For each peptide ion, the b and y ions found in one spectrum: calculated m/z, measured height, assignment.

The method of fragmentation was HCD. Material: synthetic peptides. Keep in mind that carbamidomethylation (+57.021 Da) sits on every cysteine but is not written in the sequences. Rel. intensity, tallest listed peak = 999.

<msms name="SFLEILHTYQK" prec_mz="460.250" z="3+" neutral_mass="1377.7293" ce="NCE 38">
<mass_to_charge>147.1128 235.1077 275.1714 338.6743 348.1918 395.2163 438.2347 451.7584 516.2797 539.2824 572.8217 676.3413 789.4254 902.5094 1031.5520</mass_to_charge>
<relInt>599 799 310 430 50 190 579 140 150 999 90 999 639 320 160</relInt>
<annotation>"y1" "b2" "y2" "y5^2+" "b3" "y6^2+" "y3" "y7^2+" "y8^2+" "y4" "y9^2+" "y5" "y6" "y7" "y8"</annotation>
</msms>

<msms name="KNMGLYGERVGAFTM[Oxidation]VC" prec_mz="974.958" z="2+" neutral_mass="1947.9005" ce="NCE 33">
<mass_to_charge>179.0485 243.1452 278.1169 374.1856 425.1523 544.2912 707.3545 712.3612 762.8850 836.4027 1049.5197 1148.5881 1205.6095 1242.5605 1276.6466 1405.6239 1423.7151 1518.7080 1524.7628 1575.7294</mass_to_charge>
<relInt>999 250 310 190 80 210 120 100 320 280 180 130 110 250 140 270 180 80 100 140</relInt>
<annotation>"y1" "b2" "y2" "b3" "y3" "b5" "b6" "b13^2+" "b14^2+" "b15^2+" "b9" "b10" "b11" "y11" "b12" "y12" "b13" "y13" "b14" "y14"</annotation>
</msms>

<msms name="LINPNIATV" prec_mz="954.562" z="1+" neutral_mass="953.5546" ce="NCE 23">
<mass_to_charge>341.2183 438.2711 552.3140 614.3508 665.3981 728.3937 736.4352 837.4828</mass_to_charge>
<relInt>70 40 220 999 829 390 639 440</relInt>
<annotation>"b3" "b4" "b5" "y6" "b6" "y7" "b7" "b8"</annotation>
</msms>

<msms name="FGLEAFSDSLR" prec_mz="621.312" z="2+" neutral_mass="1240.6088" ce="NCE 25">
<mass_to_charge>175.1190 205.0972 288.2030 318.1812 362.6848 375.2350 447.2238 462.7247 490.2620 518.2609 519.2667 547.7775 577.2940 665.3293 724.3624 752.3614 795.3995 867.3883 924.4421 1037.5262 1094.5476</mass_to_charge>
<relInt>60 380 30 420 10 120 360 30 280 240 260 20 649 80 939 10 999 10 619 80 150</relInt>
<annotation>"y1" "b2" "y2" "b3" "y6^2+" "y3" "b4" "y8^2+" "y4" "b5" "y9^2+" "y10^2+" "y5" "b6" "y6" "b7" "y7" "b8" "y8" "y9" "y10"</annotation>
</msms>

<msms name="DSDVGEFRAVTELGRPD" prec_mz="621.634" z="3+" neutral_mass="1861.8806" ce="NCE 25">
<mass_to_charge>134.0448 203.0663 231.0975 318.0932 394.2009 417.1616 444.2201 474.1831 489.2198 538.7540 557.3042 630.8384 686.3468 695.3597 723.8704 773.4046 787.3945 830.9181 977.4323 1076.5007</mass_to_charge>
<relInt>10 70 50 260 20 60 90 10 20 10 90 120 50 70 999 210 110 210 30 20</relInt>
<annotation>"y1" "b2" "y2" "b3" "y7^2+" "b4" "y4" "b5" "b9^2+" "b10^2+" "y5" "y11^2+" "y6" "y12^2+" "y13^2+" "y14^2+" "y7" "y15^2+" "b9" "b10"</annotation>
</msms>